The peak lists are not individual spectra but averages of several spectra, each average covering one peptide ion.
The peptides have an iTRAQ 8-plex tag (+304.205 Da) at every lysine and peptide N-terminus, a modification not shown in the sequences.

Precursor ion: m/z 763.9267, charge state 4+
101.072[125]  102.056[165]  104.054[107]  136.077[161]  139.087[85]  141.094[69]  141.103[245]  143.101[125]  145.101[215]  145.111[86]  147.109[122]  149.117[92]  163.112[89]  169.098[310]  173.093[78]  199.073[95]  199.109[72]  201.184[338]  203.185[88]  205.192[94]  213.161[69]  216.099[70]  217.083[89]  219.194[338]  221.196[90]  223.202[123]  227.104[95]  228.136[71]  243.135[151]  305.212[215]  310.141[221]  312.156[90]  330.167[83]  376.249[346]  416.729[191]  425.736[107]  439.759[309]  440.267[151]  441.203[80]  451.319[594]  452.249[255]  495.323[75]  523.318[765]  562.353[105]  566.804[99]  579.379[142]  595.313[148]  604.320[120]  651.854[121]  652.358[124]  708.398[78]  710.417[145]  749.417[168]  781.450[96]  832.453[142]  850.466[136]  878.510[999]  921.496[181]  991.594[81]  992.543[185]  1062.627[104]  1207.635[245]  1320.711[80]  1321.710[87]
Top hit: AFPETAATGGIIESELVAIPAMQK
How sure: 99%
Modifications: only the fixed ones
Elemental formula: C123[13C]14H226N32[15N]2O41S
Intensity explained: 68%
Cleavages seen: 15 of 23
Taxon: Escherichia coli
Order not fixed by the main ion series: P3-E4, T8-G10, I12-V17
Peak identities: 101.072: imm Q, 102.056: imm E, 104.054: imm M, 141.103: internal-PA-CO, 145.101: internal-TA-CO, 169.098: internal-PA, 173.093: internal-TA, 199.073: internal-ES-H2O, 199.109: internal-PE-CO, 213.161: internal-LV, 216.099: internal-TGG, 217.083: internal-ES, 227.104: internal-PE, 228.136: internal-GGI, 243.135: internal-IE, 305.212: whole tag, 312.156: internal-IES-H2O, 330.167: internal-IES, 376.249: b1, 439.759: y5²⁺, 440.267: y5²⁺ iso1, 451.319: y1, 495.323: a2, 523.318: b2, 562.353: y2-NH3, 579.379: y2, 710.417: y3, 749.417: b4, 781.450: y4, 832.453: b5-H2O, 850.466: b5, 878.510: y5, 921.496: b6, 991.594: y6, 992.543: b7, 1062.627: y7, 1207.635: b10, 1320.711: b11, 1321.710: b11 iso1

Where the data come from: Sampled organism(s): Escherichia coli. Fragmentation was carried out by HCD.